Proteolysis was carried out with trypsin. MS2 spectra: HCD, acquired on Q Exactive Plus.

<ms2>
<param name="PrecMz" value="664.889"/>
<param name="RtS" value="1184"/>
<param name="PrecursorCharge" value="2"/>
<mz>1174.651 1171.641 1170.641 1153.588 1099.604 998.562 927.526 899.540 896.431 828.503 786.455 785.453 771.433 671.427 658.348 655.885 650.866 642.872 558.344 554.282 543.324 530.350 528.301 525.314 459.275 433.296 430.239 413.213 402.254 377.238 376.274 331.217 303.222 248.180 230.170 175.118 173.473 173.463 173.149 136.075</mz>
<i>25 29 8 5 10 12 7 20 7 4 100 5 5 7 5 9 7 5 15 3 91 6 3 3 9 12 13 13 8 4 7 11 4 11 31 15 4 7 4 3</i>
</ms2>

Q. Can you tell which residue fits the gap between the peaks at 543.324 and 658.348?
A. The separation is 115.024, consistent with aspartate (D) at residue mass 115.027.

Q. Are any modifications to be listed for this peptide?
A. Yes, specifically a TMT 6/10/11-plex tag on the N-terminus.

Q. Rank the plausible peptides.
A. [+229.1629]-TAGVLDIPASR
Estimated probability: 0.99

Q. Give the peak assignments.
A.
- 175.12: y(1)
- 230.17: whole tag
- 303.22: a(1)
- 331.22: b(1)
- 402.25: b(2)
- 413.21: y(4)-NH3
- 430.24: y(4)
- 459.28: b(3)
- 525.31: y(5)-H2O
- 530.35: a(4)
- 543.32: y(5)
- 558.34: b(4)
- 655.89: prec-H2O^2
- 658.35: y(6)
- 671.43: b(5)
- 771.43: y(7)
- 786.46: b(6)
- 899.54: b(7)
- 927.53: y(9)
- 998.56: y(10)

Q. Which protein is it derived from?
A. RNA binding protein (CTHT_0023360, G0S4S5, Chaetomium thermophilum), residues 374 to 384.

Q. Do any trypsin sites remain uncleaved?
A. None.

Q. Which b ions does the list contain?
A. b1, b2, b3, b4, b5, b6 and b7.